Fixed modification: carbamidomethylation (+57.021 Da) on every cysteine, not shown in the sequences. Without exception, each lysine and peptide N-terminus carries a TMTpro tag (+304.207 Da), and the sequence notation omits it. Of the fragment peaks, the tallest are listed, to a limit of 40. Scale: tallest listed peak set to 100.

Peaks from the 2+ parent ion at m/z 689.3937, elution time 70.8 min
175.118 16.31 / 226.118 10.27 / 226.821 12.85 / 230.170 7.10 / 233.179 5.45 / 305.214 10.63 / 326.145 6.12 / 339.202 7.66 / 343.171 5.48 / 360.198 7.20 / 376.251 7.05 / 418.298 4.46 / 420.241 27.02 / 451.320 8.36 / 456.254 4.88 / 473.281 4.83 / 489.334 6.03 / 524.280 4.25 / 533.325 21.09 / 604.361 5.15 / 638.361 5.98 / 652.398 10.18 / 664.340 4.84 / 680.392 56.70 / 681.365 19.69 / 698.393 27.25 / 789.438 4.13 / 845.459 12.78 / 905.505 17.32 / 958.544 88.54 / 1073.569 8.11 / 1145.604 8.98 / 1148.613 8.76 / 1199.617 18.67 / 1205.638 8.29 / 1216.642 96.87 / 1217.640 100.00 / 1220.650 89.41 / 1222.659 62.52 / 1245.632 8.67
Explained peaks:
mz,ion
175.118,y1 +R
360.198,y3 +GQ
473.281,y4 +I
698.393,y6 +PQ
845.459,y7 +F
958.544,y8 +L
420.241,b1 +D
533.325,b2 +L
680.392,b3 +F
905.505,b5 +PQ
343.171,y3-NH3
456.254,y4-NH3
681.365,y6-NH3
652.398,a3
339.202,internal PQI
524.280,internal PQIGQ
305.214,whole tag
ID: DLFPQIGQR
Match probability: 99%
Chemical formula: C56[13C]7H101N15[15N]2O17; Monoisotopic mass: 1376.7737 Da; Matched intensity: 41%; Bond coverage: 6 of 8; Neutral mass: 1376.773 Da

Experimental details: The proteins were cleaved with trypsin. The experiment used Orbitrap Fusion Lumos as its mass spectrometer.